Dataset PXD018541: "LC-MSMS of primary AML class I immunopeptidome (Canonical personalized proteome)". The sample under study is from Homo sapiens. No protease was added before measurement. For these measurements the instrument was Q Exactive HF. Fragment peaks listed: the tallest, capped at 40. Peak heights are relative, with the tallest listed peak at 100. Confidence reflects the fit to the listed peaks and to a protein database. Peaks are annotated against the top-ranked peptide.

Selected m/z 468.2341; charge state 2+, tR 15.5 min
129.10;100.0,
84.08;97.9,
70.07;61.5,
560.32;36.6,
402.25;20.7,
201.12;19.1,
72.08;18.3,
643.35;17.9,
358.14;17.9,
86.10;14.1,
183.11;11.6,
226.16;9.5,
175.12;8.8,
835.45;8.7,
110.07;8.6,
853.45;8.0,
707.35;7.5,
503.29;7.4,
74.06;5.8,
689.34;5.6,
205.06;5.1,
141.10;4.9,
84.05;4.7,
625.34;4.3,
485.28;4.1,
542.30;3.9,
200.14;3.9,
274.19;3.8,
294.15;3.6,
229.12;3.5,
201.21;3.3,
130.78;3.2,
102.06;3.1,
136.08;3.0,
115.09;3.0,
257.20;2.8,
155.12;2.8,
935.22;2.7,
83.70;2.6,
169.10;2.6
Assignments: V immonium = 72.08; T immonium = 74.06; E-H2O immonium = 84.05; a(1) = 102.06; y(1) = 175.12; a(2) = 201.12; b(2) = 229.12; y(2) = 274.19; b(3)-H2O = 358.14; y(4) = 402.25; y(5)-H2O = 485.28; y(5) = 503.29; y(6)-H2O = 542.30; y(6) = 560.32; y(7)-CH4SO = 643.35; y(7)-H2O = 689.34; y(7) = 707.35
Best candidate: EVM[Oxidation]GTGAVR
ID confidence: 99%
Mods: oxidation on M3
Molecular formula: C37H66N12O14S
Matched intensity: 34%
Bond coverage: 6 of 8
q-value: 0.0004
Source protein: E3 ubiquitin-protein ligase RNF34 (RNF34, Q969K3)
Residues: 18-26
Taxon: Homo sapiens
Neutral mass: 934.454 Da
Residues the ladder does not order: E1-V2, G6-A7